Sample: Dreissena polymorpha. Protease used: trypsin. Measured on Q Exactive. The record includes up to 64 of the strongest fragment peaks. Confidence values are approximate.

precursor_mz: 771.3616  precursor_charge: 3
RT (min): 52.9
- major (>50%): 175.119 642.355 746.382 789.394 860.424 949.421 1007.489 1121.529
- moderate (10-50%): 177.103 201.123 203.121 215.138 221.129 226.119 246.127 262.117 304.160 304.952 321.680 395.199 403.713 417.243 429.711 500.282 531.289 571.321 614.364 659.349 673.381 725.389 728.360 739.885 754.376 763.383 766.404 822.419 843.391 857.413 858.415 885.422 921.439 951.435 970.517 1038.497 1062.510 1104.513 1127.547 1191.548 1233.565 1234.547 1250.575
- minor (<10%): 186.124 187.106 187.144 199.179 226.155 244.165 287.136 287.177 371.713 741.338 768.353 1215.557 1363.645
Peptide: RTLEAAM[Oxidation]C[Carbamidomethyl]LENFNSQNIER
Chance of being right: 0.99
Chemical formula: C94H154N30O34S2
Theoretical neutral mass: 2311.0685 Da
Share of listed intensity explained: 69%
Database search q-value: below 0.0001
From protein: Actin-related protein 2/3 complex subunit 4 (DPMN_120424, A0A9D4GJS2)
Protein positions: 14-32
Order taken from the database: R1-L3
Assigned peaks: y7 = 860.424 | y1 = 175.119 | b6 = 642.355 | y9 = 1121.529 | b7 = 789.394 | y8 = 1007.489 | y6 = 746.382 | b8 = 949.421 | y10 = 1250.575 | y10-NH3 = 1233.565 | b4 = 500.282 | b7(2+) = 395.199 | y9-NH3 = 1104.513 | y2 = 304.160 | b5 = 571.321 | b8-CH4SO = 885.422 | a6 = 614.364 | b7-CH4SO = 725.389 | y4 = 531.289 | b6(2+) = 321.680 | TL internal = 215.138 | y6-H2O = 728.360 | b10-CH4SO = 1127.547 | NF internal = 262.117 | b9 = 1062.510 | y7-NH3 = 843.391 | y3 = 417.243 | y5 = 659.349 | b10 = 1191.548 | y11 = 1363.645 | y2-NH3 = 287.136 | TL-CO internal = 187.144 | b3(2+) = 186.124